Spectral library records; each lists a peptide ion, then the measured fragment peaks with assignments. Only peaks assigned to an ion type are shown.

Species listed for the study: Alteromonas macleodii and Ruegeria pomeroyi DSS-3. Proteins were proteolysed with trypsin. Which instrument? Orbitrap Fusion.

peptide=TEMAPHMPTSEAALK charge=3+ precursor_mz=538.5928
	175.090; 5 MA-CO internal
	199.107; 3 PT internal
	203.086; 5 MA internal
	203.102; 100 a2
	207.124; 16 PH-CO internal
	213.087; 6 b2-H2O
	231.097; 60 b2
	233.095; 4 EM-CO internal
	235.118; 80 PH internal
	241.112; 4 HM-CO internal
	260.196; 12 y2
	261.090; 3 EM internal
	269.106; 15 HM internal
	288.118; 4 SEA internal
	306.155; 7 APH internal
	331.233; 8 y3
	334.147; 5 b6^2+
	359.155; 3 SEAA internal
	362.137; 4 b3
	366.159; 16 PHM internal
	402.270; 11 y4
	408.726; 7 y8^2+
	415.181; 5 PTSE internal
	437.196; 17 MAPH internal
	486.218; 6 PTSEA internal
	542.776; 16 y10^2+
	557.256; 13 PTSEAA internal
	591.302; 29 y11^2+
	618.346; 9 y6
	626.820; 4 y12^2+
	667.285; 5 b6
	692.341; 7 y13^2+
	719.392; 7 y7
	816.444; 88 y8
	947.485; 30 y9
	1084.543; 8 y10
	1181.597; 5 y11
Match confidence: 99%

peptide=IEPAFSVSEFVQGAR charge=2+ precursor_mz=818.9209
	158.092; 4 y1-NH3
	169.097; 72 PA internal
	175.119; 12 y1
	186.087; 4 QG internal
	215.139; 24 a2
	235.109; 4 FS internal
	243.134; 25 b2
	303.177; 15 y3
	316.166; 35 PAF internal
	375.204; 6 FVQ internal
	403.197; 19 PAFS internal
	411.223; 4 b4
	414.209; 3 y4-NH3
	431.236; 15 y4
	530.305; 14 y5
	677.373; 24 y6
	688.850; 7 y13-H2O^2+
	697.855; 17 y13^2+
	806.414; 22 y7
	893.447; 100 y8
	992.514; 37 y9
	1061.545; 4 y10-H2O
	1079.547; 75 y10
	1208.597; 4 y11-H2O
	1226.616; 55 y11
	1297.652; 24 y12
	1394.707; 37 y13
Match confidence: 99%

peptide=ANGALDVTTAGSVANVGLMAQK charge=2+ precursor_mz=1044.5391
	186.087; 17 b2
	200.102; 11 AQ internal
	225.097; 6 b3-H2O
	242.149; 14 GAL internal
	243.108; 75 b3
	257.161; 11 y2-H2O
	258.143; 21 y2-NH3
	275.170; 12 y2
	286.149; 14 a4
	296.134; 23 b4-H2O
	297.118; 37 b4-NH3
	314.145; 32 b4
	346.207; 37 y3
	356.191; 12 NGAL internal
	357.175; 22 GALD internal
	399.232; 7 a5
	410.203; 18 b5-NH3
	427.230; 12 b5
	477.249; 55 y4
	524.243; 21 b6-H2O
	525.233; 17 b6-NH3
	542.255; 25 b6
	590.332; 15 y5
	624.299; 30 b7-NH3
	641.327; 23 b7
	647.353; 100 y6
	724.360; 11 b8-H2O
	725.351; 12 b8-NH3
	746.420; 31 y7
	825.411; 11 b9-H2O
	843.446; 8 y8-NH3
	860.468; 31 y8
	931.500; 46 y9
	1030.566; 21 y10
	1117.601; 18 y11
	1174.624; 97 y12
	1245.655; 48 y13
	1346.709; 58 y14
	1429.733; 7 y15-H2O
	1430.740; 10 y15-NH3
	1447.755; 96 y15
	1546.823; 20 y16
Match confidence: 98%